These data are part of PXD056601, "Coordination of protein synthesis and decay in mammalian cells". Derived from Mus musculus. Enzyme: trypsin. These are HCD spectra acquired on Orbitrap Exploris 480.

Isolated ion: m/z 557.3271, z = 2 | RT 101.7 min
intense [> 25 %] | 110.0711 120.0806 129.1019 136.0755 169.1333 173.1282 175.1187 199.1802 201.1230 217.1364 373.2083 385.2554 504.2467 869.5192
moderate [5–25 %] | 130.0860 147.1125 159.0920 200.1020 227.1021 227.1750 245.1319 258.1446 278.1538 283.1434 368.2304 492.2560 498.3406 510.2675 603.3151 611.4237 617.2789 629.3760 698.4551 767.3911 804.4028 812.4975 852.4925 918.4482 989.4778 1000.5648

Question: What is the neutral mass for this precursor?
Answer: That works out to 1112.640 Da: (m/z − 1.00728) × 2.

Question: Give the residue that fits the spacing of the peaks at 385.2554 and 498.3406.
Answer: The separation is 113.0852, consistent with leucine or isoleucine (L/I) at residue mass 113.0841.

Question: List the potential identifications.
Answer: LMGNSLLPIR - 99%

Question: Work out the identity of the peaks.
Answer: 175.1187 y1 +R, 385.2554 y3 +PI, 498.3406 y4 +L, 611.4237 y5 +L, 698.4551 y6 +S, 812.4975 y7 +N, 869.5192 y8 +G, 1000.5648 y9 +M, 245.1319 b2 +LM, 368.2304 y3-NH3, 852.4925 y8-NH3, 217.1364 a2

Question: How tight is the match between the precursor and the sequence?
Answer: The theoretical m/z is 557.3261, which gives an error of +1.8 ppm.